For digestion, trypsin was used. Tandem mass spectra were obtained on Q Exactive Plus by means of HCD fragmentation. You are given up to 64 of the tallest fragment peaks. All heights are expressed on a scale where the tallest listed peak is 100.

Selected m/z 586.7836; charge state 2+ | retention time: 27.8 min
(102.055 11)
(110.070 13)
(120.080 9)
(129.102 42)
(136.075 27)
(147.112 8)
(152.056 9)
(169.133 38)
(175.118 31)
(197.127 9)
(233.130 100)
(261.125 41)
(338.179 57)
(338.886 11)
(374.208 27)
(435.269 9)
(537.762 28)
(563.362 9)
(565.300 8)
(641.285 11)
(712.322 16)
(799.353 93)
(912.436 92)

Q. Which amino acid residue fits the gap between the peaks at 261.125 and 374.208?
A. They sit 113.083 apart, and that matches leucine or isoleucine (L/I) (residue mass 113.084).

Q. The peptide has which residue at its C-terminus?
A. Arginine, written R.

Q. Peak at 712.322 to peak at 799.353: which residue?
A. Peak-to-peak difference 87.031; matches serine (S), residue mass 87.032.

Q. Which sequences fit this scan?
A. M[Oxidation]IISASTDYR - very high

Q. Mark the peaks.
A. y1+ 175.12 | y2+ 338.18 | y5+ 641.29 | y6+ 712.32 | y7+ 799.35 | y8+ 912.44 | b2+ 261.13 | b3+ 374.21 | b2-CH4SO+ 197.13 | a2+ 233.13 | imm. Y 136.08

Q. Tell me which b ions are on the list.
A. b2 and b3.